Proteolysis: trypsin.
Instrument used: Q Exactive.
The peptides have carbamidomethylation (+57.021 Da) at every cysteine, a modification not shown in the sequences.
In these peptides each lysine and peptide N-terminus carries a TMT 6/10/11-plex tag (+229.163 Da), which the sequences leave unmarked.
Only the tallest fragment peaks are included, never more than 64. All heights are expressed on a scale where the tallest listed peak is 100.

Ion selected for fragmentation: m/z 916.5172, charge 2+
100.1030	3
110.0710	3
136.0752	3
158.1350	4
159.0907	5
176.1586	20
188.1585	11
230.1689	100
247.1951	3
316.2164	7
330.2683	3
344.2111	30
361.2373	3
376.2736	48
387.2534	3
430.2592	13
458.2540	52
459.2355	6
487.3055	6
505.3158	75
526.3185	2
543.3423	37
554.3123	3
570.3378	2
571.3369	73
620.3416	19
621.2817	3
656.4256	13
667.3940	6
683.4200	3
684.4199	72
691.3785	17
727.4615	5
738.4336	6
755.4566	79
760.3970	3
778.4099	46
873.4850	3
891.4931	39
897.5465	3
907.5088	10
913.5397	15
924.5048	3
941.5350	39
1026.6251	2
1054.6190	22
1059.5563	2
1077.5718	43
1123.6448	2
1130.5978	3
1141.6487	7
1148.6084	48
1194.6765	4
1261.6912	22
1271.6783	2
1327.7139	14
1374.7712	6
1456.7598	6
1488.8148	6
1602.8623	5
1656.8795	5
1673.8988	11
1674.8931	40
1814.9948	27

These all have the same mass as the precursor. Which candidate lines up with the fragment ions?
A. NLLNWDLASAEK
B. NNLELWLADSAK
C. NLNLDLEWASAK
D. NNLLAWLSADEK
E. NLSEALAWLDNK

NNLLAWLSADEK, labeled D.

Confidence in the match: 0.99
Matched peaks: immonium W 159.0907, cleaved tag 230.1689, a1 316.2164, b1 344.2111, y1 376.2736, a2 430.2592, b2 458.2540, y2-H2O 487.3055, y2 505.3158, a3 543.3423, b3-NH3 554.3123, b3 571.3369, y3 620.3416, a4 656.4256, b4-NH3 667.3940, b4 684.4199, y4 691.3785, a5 727.4615, b5-NH3 738.4336, b5 755.4566, y5-H2O 760.3970, y5 778.4099, y6-H2O 873.4850, y6 891.4931, parent-H2O²⁺ 907.5088, a6 913.5397, b6-NH3 924.5048, b6 941.5350, a7 1026.6251, b7 1054.6190, y7-H2O 1059.5563, y7 1077.5718, b8-H2O 1123.6448, y8-H2O 1130.5978, b8 1141.6487, y8 1148.6084, b9-H2O 1194.6765, y9 1261.6912, b10 1327.7139, y10 1374.7712, b11 1456.7598, y11 1488.8148